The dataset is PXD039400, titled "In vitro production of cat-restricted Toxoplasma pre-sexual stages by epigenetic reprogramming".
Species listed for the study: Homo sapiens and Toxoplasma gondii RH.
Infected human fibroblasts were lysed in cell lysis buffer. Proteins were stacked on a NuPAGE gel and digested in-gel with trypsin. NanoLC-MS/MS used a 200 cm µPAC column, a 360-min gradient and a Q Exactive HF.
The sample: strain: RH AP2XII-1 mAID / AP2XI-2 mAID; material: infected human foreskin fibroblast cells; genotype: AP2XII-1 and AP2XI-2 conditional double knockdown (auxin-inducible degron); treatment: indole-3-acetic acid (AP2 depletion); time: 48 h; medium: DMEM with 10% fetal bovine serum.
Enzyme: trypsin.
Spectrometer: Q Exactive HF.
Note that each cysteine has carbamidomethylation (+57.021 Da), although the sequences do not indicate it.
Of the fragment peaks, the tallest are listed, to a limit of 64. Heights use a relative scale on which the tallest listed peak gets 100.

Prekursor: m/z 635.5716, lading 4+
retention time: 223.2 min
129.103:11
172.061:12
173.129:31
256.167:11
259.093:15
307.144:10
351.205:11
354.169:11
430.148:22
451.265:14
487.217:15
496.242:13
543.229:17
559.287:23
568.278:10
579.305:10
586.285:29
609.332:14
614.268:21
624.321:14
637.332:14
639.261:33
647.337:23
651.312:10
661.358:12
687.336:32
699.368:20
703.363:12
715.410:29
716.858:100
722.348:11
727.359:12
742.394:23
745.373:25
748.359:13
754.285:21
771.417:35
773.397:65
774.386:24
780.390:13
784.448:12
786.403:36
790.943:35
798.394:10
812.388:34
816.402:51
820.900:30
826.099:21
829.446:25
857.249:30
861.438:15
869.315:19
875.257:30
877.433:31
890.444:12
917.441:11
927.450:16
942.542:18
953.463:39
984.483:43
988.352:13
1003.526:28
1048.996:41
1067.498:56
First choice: TVGGKEDVIW(+31.99)ELLNHAQEHFGK
Probability: 90%
Modifications: dioxidation on W10 | Chemical formula: C113H171N31O36 | Error: +2.8 ppm | Explained intensity: 37% | Taxon: Bos taurus | Measured neutral mass: 2538.257 Da | Order not fixed by the main ion series: T1-V2, G3-K5, Q17-H19, F20-G21
Ion assignments: 129.10 (y(1)-18) | 173.13 (a(2)) | 351.21 (y(3)) | 559.29 (b(10)(2+)) | 647.34 (y(11)(2+)) | 687.34 (b(7)) | 727.36 (y(6)-18) | 745.37 (y(6)) | 780.39 (y(20)(3+)) | 786.40 (b(8)) | 798.39 (b(21)(3+)) | 812.39 (y(13)-17(2+)) | 816.40 (y(7)) | 820.90 (y(13)(2+)) | 877.43 (y(14)(2+)) | 953.46 (y(8)) | 984.48 (y(16)(2+)) | 1049.00 (y(17)(2+)) | 1067.50 (y(9))